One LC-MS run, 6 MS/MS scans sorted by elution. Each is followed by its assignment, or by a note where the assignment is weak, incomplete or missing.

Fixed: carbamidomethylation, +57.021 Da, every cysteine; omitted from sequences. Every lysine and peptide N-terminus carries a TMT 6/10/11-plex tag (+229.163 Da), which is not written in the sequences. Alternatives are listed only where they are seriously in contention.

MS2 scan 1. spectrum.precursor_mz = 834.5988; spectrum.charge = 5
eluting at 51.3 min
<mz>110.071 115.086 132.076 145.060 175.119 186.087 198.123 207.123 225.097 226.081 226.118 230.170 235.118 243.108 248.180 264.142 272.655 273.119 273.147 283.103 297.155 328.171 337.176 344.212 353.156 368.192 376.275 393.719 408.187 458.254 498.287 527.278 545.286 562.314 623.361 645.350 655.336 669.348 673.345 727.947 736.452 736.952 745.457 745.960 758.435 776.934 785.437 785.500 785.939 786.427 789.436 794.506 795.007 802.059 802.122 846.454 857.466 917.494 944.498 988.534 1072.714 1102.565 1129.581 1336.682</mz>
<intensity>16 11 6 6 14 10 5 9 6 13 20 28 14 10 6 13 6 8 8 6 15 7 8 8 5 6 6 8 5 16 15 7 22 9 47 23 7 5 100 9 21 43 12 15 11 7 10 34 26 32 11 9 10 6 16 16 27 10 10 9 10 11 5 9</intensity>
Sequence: NNSQIASGQNQPQAAAGSHQLSMGQPHNAAGPS(+79.97)PHTLR
Chance of being right: 90%
Alternative assignments: none found
PTMs: phosphorylation on S33
Molecular formula: C166[13C]4H272N58[15N]O60PS
Theoretical neutral mass: 4167.9609 Da
Error: -0.8 ppm
Protein: Rho GTPase-activating protein 17 (ARHGAP17, Q68EM7)
Residues: 593-630
Organism: Homo sapiens
Neutral mass: 4167.958 Da
Residues the ladder does not order: G8-Q9, N10-S33, P34-L37
Fragment assignments:
mz,ion
110.071,immonium H
145.060,int SG
175.119,y1
186.087,int GQ
198.123,int QP-CO
207.123,int PH-CO
225.097,int SH
226.118,int QP
230.170,cleaved tag
235.118,int PH
243.108,int QN
273.119,int SGQ
297.155,int PQA
344.212,b1
353.156,int SHQ
368.192,int PQAA
458.254,b2
527.278,b3-H2O
545.286,b3
623.361,y5
645.350,a4
655.336,b4-H2O
673.345,b4
758.435,a5
786.427,b5
789.436,y7-H3PO4
846.454,y8-H3PO4
857.466,b6
917.494,y9-H3PO4
944.498,b7
988.534,y10-H3PO4
1102.565,y11-H3PO4
1129.581,b9
1336.682,y13-H3PO4

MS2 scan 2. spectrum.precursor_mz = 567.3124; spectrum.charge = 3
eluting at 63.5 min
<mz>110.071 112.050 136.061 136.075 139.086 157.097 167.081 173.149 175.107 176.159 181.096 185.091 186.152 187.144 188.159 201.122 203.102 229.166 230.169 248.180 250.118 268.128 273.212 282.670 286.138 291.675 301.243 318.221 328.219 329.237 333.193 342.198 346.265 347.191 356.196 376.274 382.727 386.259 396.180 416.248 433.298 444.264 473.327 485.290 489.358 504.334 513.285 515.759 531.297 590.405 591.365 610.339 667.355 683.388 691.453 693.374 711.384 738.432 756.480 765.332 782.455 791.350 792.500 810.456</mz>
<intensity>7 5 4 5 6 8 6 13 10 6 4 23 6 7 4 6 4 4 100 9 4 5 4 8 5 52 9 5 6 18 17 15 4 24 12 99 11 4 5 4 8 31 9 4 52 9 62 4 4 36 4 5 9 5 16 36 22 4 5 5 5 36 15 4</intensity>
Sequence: VDS(+79.97)PTVTTTLK
Chance of being right: 95%
Alternative assignments: none found
PTMs: phosphorylation on S3
Molecular formula: C66[13C]8H129N14[15N]2O26P
Theoretical neutral mass: 1698.9211 Da
Error: -3.3 ppm
Protein: Kinesin light chain 1 (KLC1, Q07866)
Residues: 458-468
Organism: Homo sapiens
Neutral mass: 1698.915 Da
Residues the ladder does not order: S3-V6
Fragment assignments:
mz,ion
175.107,int TT-CO
185.091,int TT-H2O
201.122,int TV
203.102,int TT
230.169,cleaved tag
301.243,a1
329.237,b1
376.274,y1
444.264,b2
489.358,y2
513.285,b3-H3PO4
590.405,y3
610.339,b4-H3PO4
691.453,y4
711.384,b5-H3PO4
791.350,b5-H2O
792.500,y5
810.456,b6-H3PO4

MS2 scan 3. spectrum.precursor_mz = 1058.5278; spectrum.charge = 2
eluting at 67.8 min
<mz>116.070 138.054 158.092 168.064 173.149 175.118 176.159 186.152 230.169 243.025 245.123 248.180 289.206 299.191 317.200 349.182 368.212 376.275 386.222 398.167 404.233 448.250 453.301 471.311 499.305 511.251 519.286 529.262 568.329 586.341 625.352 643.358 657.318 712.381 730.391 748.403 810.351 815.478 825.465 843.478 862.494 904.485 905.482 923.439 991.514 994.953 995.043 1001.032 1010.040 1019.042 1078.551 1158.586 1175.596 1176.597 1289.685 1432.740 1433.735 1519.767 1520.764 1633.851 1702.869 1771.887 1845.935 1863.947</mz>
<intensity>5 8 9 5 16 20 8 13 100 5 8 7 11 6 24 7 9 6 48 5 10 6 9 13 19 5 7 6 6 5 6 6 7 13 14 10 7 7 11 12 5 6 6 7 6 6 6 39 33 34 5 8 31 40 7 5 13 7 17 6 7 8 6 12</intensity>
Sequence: SS(+79.97)ISGSLPSSGSLQAVSSR
Chance of being right: 80%
Alternative assignments: SSIS(+79.97)GSLPSSGSLQAVSSR, 15%
The peaks do not settle the modification site.
Protein: Rab11 family-interacting protein 5 (RAB11FIP5, Q9BXF6)
Residues: 356-374
Organism: Homo sapiens
Neutral mass: 2115.041 Da
Fragment assignments (best match):
mz,ion
158.092,y1-NH3
175.118,y1
230.169,cleaved tag
245.123,y2-NH3
289.206,a1
317.200,b1
349.182,y3
386.222,b2-H3PO4
448.250,y4
499.305,b3-H3PO4
519.286,y5
529.262,int PSSGSL
586.341,b4-H3PO4
643.358,b5-H3PO4
730.391,b6-H3PO4
810.351,b6-H2O
843.478,b7-H3PO4
904.485,y9
905.482,y9 isotope
923.439,b7-H2O
991.514,y10
1078.551,y11
1175.596,y12
1176.597,y12 isotope
1432.740,y15
1519.767,y16

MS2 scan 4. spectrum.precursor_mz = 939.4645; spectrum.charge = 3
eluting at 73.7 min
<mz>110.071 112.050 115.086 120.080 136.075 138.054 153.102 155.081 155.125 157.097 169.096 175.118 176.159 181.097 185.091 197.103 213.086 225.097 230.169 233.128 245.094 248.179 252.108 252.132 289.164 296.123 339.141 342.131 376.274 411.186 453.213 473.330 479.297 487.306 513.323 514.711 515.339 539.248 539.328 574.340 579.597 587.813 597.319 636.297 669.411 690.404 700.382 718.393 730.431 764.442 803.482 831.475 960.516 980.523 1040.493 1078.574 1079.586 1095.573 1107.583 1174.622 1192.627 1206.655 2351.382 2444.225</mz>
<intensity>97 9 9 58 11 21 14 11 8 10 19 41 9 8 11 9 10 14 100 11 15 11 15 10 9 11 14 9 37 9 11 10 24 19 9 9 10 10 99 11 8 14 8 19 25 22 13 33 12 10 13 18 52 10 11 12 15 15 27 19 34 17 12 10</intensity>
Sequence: GSISSGLEFVSHNPPSEAAT(+79.97)PPVAR
Chance of being right: 90%
Alternative assignments: GSISSGLEFVS(+79.97)HNPPSEAATPPVAR, 5%
The peaks do not settle the modification site.
PTMs: phosphorylation on T20
Molecular formula: C117[13C]4H192N32[15N]O42P
Theoretical neutral mass: 2815.3745 Da
Error: -1.0 ppm
Protein: Ataxin-2 (ATXN2, Q99700)
Residues: 641-665
Organism: Homo sapiens
Neutral mass: 2815.372 Da
Residues the ladder does not order: G1-I3, S5-G6, S11-T20, P21-A24
Fragment assignments (best match):
mz,ion
110.071,immonium H
120.080,immonium F
157.097,int PS-CO
175.118,y1
185.091,int PS
197.103,int SH-CO
225.097,int SH
230.169,cleaved tag
252.108,int HN
339.141,int SHN
411.186,int PPSE
487.306,b3
539.328,y5
574.340,b4
587.813,y12-H3PO4++
700.382,b6-H2O
718.393,b6
764.442,y8-H3PO4
803.482,a7
831.475,b7
960.516,b8
1079.586,a9
1107.583,b9
1174.622,y12-H3PO4
1206.655,b10

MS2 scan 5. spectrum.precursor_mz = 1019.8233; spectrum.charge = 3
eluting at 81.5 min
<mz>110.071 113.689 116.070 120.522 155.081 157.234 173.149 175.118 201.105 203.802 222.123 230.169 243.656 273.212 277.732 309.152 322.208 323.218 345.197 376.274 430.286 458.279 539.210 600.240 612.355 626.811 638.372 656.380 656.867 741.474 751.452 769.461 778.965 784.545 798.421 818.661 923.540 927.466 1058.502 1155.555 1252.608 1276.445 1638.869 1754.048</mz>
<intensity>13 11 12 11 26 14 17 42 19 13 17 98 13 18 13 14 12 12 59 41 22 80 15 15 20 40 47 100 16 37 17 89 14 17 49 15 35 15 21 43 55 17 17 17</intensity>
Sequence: DLPTIPGVTS(+79.97)PSSDEPPMEASQSHLR
Chance of being right: 45%
Alternative assignments: DLPTIPGVT(+79.97)SPSSDEPPMEASQSHLR, 25%; DLPTIPGVTSPS(+79.97)SDEPPMEASQSHLR, 10%; DLPTIPGVTSPSS(+79.97)DEPPMEASQSHLR, 10%
The peaks do not settle the modification site.
Protein: Eukaryotic translation initiation factor 4E-binding protein 1 (EIF4EBP1, Q13541)
Residues: 74-99
Organism: Homo sapiens
Neutral mass: 3056.448 Da
Fragment assignments (best match):
mz,ion
110.071,immonium H
155.081,int PG
175.118,y1
230.169,cleaved tag
345.197,b1
430.286,a2
458.279,b2
626.811,y11++
638.372,b4-H2O
656.380,b4
741.474,a5
751.452,b5-H2O
769.461,b5
798.421,y7
923.540,b7
927.466,y8
1058.502,y9
1155.555,y10
1252.608,y11

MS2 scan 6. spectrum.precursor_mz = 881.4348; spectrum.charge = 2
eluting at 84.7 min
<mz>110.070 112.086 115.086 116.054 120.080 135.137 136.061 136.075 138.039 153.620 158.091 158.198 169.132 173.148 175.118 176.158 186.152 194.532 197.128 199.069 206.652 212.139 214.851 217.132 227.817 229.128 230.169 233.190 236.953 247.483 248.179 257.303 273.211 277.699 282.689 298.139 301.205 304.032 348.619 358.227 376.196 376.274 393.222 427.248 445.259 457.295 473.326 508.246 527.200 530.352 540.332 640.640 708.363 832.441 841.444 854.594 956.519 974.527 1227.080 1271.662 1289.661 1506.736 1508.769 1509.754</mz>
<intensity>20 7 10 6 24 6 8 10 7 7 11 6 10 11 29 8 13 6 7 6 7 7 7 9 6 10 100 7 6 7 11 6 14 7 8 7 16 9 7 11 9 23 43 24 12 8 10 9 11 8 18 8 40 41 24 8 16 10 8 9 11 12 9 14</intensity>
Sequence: AGSIS(+79.97)TLDSLDFAR
Chance of being right: 45%
Alternative assignments: AGS(+79.97)ISTLDSLDFAR, 25%; AGSIST(+79.97)LDSLDFAR, 25%
The peaks do not settle the modification site.
Protein: RAB11-binding protein RELCH (RELCH, Q9P260)
Residues: 178-191
Organism: Homo sapiens
Neutral mass: 1760.855 Da
Fragment assignments (best match):
mz,ion
112.086,immonium R-NH3
120.080,immonium F
158.091,y1-NH3
175.118,y1
229.128,y2-NH3
230.169,cleaved tag
273.211,a1
301.205,b1
358.227,b2
376.196,y3-NH3
393.222,y3
427.248,b3-H2O
445.259,b3
508.246,y4
540.332,b4-H2O
708.363,y6
832.441,prec-H3PO4++
956.519,b8-H3PO4
1271.662,b11-H3PO4

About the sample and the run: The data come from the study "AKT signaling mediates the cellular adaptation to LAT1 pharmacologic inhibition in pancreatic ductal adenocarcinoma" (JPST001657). The origin of the sample is Homo sapiens. Protein digestion was performed with trypsin. Instrument = Q Exactive.